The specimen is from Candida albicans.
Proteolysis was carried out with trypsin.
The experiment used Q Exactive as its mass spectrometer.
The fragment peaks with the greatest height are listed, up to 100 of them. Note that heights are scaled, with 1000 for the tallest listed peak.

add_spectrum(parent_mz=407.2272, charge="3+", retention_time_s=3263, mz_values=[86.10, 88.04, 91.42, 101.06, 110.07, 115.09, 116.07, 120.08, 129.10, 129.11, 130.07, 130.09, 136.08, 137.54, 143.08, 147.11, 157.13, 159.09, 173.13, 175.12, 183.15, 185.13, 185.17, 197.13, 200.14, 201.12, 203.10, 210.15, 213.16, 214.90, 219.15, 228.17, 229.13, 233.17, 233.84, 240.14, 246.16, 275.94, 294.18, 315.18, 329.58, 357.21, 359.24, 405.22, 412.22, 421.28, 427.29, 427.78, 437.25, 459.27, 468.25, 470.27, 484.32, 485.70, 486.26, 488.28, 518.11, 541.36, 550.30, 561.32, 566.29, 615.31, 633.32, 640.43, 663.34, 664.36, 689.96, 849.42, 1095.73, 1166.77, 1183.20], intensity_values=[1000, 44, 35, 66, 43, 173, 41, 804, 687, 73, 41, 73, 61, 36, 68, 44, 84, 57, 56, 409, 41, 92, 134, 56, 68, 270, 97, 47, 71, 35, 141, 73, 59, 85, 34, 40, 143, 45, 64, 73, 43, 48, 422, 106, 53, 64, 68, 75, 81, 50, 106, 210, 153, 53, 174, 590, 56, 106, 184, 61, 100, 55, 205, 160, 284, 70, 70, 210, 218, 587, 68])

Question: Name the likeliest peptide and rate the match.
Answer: {"DIKEFVELAR": "very high"}

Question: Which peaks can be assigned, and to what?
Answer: 86.10 is Imm-L/I, 88.04 is a1, 120.08 is Imm-F, 129.11 is Imm-R, 157.13 is int. LA-CO, 175.12 is y1, 185.13 is int. LA, 201.12 is a2, 229.13 is y2-NH3, 246.16 is y2, 294.18 is y5++, 357.21 is b3, 359.24 is y3, 405.22 is int. KEF, 468.25 is b4-H2O, 470.27 is y4-H2O, 486.26 is b4, 488.28 is y4, 615.31 is b5-H2O, 633.32 is b5

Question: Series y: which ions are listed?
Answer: y1, y2, y3, y4 and y5.

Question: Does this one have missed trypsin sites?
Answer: Total missed: 1 (after K3).